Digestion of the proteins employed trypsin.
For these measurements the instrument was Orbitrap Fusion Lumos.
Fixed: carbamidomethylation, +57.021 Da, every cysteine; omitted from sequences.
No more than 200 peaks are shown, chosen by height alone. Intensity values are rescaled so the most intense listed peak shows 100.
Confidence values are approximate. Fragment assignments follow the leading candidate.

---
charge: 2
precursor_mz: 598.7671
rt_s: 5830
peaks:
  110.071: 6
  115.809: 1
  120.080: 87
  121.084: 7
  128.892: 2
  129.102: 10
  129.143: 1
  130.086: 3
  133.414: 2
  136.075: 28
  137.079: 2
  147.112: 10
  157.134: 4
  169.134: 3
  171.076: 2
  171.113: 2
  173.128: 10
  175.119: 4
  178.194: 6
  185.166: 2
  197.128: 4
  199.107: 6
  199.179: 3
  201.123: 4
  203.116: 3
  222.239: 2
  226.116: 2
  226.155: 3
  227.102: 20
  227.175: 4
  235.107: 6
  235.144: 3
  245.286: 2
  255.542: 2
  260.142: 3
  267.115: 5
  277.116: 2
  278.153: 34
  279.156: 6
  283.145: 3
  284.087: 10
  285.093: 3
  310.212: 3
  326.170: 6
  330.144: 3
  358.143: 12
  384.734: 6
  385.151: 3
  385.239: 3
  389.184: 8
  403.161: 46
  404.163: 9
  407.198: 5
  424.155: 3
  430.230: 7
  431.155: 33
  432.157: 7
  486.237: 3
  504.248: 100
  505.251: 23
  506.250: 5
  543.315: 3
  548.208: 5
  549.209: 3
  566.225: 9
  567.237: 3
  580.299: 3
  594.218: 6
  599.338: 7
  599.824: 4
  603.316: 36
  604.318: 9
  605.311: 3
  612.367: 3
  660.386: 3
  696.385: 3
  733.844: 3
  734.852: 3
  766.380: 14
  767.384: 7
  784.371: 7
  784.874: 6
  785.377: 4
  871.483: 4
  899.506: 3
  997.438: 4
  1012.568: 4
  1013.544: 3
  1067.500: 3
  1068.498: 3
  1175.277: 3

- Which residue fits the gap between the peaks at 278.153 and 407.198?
  Here the gap is 129.045, a match for glutamate (E) with its residue mass of 129.043.

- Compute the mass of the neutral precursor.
  Take the m/z, subtract 1.00728, multiply what remains by 2, and you get 1195.520 Da.

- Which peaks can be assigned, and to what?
  immonium F: 120.080
immonium F isotope: 121.084
y1-H2O+: 129.102
y1-NH3+: 130.086
immonium Y: 136.075
immonium Y isotope: 137.079
y1+: 147.112
VP-CO internal: 169.134
VP internal: 197.128
PE-CO internal: 199.107
PE internal: 227.102
y2-H2O+: 260.142
y2+: 278.153
y2+ isotope: 279.156
b3+: 284.087
b3+ isotope: 285.093
VPE internal: 326.170
PEM internal: 358.143
y3-H2O+: 389.184
a4+: 403.161
a4+ isotope: 404.163
y3+: 407.198
b4+: 431.155
b4+ isotope: 432.157
y4-H2O+: 486.237
y4+: 504.248
y4+ isotope: 505.251
y4+ 2nd isotope: 506.250
a5+: 566.225
b5+: 594.218
y5+: 603.316
y5+ isotope: 604.318
y6+: 766.380
y6+ isotope: 767.384

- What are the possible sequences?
  (pyro)-QGDFYVPEMK
ID confidence: high

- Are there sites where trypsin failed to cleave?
  The peptide contains none.

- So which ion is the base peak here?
  For m/z 504.248, the assignment is y4+: the last 4 residues (PEMK), charge 1+.